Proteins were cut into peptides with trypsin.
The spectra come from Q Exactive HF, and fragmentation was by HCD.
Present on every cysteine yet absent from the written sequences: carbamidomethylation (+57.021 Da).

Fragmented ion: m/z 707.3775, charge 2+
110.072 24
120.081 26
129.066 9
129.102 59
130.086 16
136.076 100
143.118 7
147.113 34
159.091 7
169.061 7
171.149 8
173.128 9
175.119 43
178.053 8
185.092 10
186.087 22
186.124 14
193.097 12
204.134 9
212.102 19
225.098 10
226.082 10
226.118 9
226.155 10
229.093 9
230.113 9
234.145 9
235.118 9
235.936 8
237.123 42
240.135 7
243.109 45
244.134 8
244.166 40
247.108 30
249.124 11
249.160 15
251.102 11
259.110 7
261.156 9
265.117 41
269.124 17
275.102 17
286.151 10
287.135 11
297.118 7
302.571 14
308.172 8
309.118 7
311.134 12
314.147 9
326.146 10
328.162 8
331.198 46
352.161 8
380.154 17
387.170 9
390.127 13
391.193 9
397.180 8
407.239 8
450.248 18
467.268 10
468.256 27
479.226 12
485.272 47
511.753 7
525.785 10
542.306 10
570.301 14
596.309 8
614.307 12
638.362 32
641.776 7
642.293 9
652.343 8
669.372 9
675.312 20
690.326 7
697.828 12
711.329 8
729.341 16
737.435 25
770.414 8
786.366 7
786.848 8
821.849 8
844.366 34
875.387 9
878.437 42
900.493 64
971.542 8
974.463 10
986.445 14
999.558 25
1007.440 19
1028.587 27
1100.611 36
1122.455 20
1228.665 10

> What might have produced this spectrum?
ANGATVYVGIHPSK
Match confidence: 0.99
Next best: none

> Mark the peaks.
136.076 [immonium Y], 900.493 [y8], 129.102 [y1-H2O], 331.198 [y3], 243.109 [b3], 1100.611 [y10], 147.113 [y1], 638.362 [y6], 468.256 [y4], 737.435 [y7], 999.558 [y9], 110.072 [immonium H], 186.087 [b2], 212.102 [internal-GAT-H2O], 450.248 [y4-H2O], 130.086 [y1-NH3], 225.098 [b3-H2O], 286.151 [a4], 226.082 [b3-NH3], 1228.665 [y12], 234.145 [y2], 230.113 [internal-GAT], 314.147 [b4], 407.239 [internal-VGIH], 397.180 [b5-H2O], 308.172 [internal-GIH], 169.061 [b2-NH3], 297.118 [b4-NH3]

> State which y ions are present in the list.
y1, y2, y3, y4, y6, y7, y8, y9, y10 and y12.